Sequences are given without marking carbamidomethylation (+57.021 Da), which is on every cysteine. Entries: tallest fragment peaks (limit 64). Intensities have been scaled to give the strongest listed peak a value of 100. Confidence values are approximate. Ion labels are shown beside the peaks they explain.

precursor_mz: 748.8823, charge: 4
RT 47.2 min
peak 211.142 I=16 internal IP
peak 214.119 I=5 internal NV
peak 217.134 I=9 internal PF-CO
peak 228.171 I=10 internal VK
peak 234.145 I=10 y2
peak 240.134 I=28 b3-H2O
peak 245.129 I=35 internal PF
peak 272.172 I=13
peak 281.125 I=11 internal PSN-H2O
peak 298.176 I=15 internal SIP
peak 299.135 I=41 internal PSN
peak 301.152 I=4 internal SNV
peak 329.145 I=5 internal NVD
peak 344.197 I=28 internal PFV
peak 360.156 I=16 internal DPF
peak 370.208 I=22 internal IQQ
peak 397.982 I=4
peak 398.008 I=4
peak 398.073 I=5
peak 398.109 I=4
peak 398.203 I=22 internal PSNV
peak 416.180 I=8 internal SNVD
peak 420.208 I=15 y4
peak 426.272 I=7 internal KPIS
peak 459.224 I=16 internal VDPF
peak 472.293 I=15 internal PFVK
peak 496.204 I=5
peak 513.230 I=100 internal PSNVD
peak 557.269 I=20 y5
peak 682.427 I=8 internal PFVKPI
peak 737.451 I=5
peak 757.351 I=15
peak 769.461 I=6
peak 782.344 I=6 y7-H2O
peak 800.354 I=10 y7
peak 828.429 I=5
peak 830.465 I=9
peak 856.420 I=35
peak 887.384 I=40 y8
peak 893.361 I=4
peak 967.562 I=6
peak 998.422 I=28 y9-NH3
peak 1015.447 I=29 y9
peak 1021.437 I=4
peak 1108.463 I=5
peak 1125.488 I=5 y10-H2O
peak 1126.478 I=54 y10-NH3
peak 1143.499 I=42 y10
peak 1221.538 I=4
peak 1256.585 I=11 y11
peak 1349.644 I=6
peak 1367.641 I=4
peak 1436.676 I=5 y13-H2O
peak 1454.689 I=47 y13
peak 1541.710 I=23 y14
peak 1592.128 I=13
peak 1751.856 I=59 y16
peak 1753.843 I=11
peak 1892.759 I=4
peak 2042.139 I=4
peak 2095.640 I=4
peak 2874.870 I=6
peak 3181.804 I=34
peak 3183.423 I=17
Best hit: GSIPSNVDPFVKPISPTIQQSNEHGEKS, highly likely, 90%
Modifications: none; Chemical formula: C130H206N36O45; Share of listed intensity explained: 78%; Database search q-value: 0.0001; Observed mass: 2991.500 Da

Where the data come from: Derived from Schistosoma mansoni. Recorded for this sample: material: esophageal fragment; time: adult, 45 days after mouse infection. Proteolysis was carried out with trypsin.